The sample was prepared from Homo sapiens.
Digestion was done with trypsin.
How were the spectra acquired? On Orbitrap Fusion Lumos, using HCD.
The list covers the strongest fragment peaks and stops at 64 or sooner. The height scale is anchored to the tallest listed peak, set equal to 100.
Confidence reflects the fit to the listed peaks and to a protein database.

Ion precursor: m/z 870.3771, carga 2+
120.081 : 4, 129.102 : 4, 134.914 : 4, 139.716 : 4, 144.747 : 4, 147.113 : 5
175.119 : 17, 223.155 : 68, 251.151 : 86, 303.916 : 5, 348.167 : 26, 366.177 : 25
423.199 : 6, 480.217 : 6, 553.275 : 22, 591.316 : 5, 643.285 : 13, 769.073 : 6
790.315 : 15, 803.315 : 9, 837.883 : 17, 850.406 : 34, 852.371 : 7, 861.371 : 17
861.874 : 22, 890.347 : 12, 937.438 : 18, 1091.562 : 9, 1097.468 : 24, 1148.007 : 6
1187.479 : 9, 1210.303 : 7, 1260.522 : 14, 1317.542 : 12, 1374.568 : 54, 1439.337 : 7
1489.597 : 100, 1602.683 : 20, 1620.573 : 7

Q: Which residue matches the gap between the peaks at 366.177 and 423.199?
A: Delta = 57.022; match: glycine (G) (residue mass 57.021).

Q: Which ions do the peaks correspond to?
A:
| m/z | ion |
|---|---|
| 1489.597 | y(14) |
| 251.151 | b(2) |
| 223.155 | a(2) |
| 1374.568 | y(13) |
| 850.406 | y(8) |
| 348.167 | b(3)-H2O |
| 366.177 | b(3) |
| 1097.468 | y(10) |
| 861.874 | prec-H2O²⁺ 13C |
| 553.275 | y(5) |
| 1602.683 | y(15) |
| 937.438 | y(9) |
| 861.371 | prec-H2O²⁺ |
| 175.119 | y(1) |
| 1260.522 | y(11) |
| 643.285 | b(6) |
| 890.347 | b(8) |
| 1317.542 | y(12) |
| 1187.479 | b(11) |
| 803.315 | b(7) |
| 423.199 | b(4) |
| 480.217 | b(5) |
| 120.081 | imm F |

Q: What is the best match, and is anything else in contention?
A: HLDGGYC[Carbamidomethyl]SPAEGFSSR
Confidence: 99%
Not ruled out: none found

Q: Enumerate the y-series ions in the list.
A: y1, y5, y8, y9, y10, y11, y12, y13, y14 and y15.

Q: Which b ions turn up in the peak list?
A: b2, b3, b4, b5, b6, b7, b8 and b11.

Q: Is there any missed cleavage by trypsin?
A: No site was missed.